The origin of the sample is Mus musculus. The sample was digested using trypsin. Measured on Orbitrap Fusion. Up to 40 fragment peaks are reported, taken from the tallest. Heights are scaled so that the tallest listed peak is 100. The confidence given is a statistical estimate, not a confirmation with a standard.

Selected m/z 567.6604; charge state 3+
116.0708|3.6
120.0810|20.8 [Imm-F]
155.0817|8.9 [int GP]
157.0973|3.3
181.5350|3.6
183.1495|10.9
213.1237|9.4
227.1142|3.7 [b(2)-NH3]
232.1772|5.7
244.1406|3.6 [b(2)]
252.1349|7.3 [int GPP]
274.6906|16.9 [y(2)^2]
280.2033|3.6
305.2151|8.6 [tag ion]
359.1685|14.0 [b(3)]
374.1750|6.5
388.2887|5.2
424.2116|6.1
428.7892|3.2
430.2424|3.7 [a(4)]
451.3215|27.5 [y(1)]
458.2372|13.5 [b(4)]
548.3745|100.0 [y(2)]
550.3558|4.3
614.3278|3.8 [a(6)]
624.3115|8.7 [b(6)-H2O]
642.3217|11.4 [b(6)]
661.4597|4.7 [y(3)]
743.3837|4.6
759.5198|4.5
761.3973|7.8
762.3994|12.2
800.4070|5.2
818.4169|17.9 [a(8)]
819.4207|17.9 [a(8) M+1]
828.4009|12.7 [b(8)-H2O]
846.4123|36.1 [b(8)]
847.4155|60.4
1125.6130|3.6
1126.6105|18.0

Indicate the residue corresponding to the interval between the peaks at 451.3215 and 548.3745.
Gap: 97.0530 | Match: proline (P) | Residue mass: 97.0528

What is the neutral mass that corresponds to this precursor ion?
It is 1699.959 Da, since (m/z − 1.00728) × 3 gives that value.

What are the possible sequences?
{"SRDVPSFGPPIPK[+304.2071]": "99%"}

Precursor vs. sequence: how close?
Error in ppm: +0.7 (calculated m/z 567.6600).

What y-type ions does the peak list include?
y1, y2 and y3.

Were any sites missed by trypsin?
Missed after R2; count 1.